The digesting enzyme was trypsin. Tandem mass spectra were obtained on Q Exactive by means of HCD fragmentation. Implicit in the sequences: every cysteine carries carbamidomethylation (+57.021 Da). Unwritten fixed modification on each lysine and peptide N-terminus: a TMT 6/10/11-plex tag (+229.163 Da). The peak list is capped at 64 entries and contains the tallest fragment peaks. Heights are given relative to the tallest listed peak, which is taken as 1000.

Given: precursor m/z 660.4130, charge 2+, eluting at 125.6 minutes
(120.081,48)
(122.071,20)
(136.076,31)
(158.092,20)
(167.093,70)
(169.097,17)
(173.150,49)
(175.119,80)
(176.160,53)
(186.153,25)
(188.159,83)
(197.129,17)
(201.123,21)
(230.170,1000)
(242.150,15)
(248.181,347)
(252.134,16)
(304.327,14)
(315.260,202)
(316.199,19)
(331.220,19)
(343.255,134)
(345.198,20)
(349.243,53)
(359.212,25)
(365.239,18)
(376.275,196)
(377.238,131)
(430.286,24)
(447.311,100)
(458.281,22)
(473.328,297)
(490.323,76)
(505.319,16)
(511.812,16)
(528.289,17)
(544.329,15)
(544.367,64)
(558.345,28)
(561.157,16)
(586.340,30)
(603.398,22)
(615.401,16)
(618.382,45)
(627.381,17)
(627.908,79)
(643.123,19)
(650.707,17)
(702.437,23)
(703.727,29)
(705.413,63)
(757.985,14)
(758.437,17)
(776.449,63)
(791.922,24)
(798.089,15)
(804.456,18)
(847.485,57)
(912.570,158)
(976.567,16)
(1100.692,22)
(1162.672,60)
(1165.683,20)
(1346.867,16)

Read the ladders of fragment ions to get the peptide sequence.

The precursor at m/z 660.4130, charge 2+, has a neutral mass of 1318.811 Da.

y ladder from the C-terminus, baseline water + proton = 19.018:
y1 376.275: +357.257 = K(+229.16)
y2 473.328: +97.053 = P
y3 544.367: +71.039 = A
y4 615.401: +71.034 = A
y5 702.437: +87.036 = S
Remaining mass between the last y ion and MH+: 617.38 = residues left unassigned

The b-ion series, read from the N-terminus, with a start of 1.007 (one proton):
b1 377.238: +376.231 = F with the terminal +229.16
b2 490.323: +113.085 = L/I
b3 618.382: +128.059 = Q
b4 705.413: +87.031 = S
b5 776.449: +71.036 = A
b6 847.485: +71.036 = A
Gap from the last b ion to MH+ - H2O: 454.32 = perhaps K(+229.16) + P (order unknown)

The matched peptide reads FIQSAAPK and has a calculated mass of 1318.801 Da. Caveat: nothing in these steps tells L from I.

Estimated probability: 90%
Peak labels: 120.081 (imm(F)) | 230.170 (intact tag) | 349.243 (a1) | 376.275 (y1) | 377.238 (b1) | 473.328 (y2) | 490.323 (b2) | 544.367 (y3) | 615.401 (y4) | 618.382 (b3) | 702.437 (y5) | 705.413 (b4) | 758.437 (b5-18) | 776.449 (b5) | 847.485 (b6)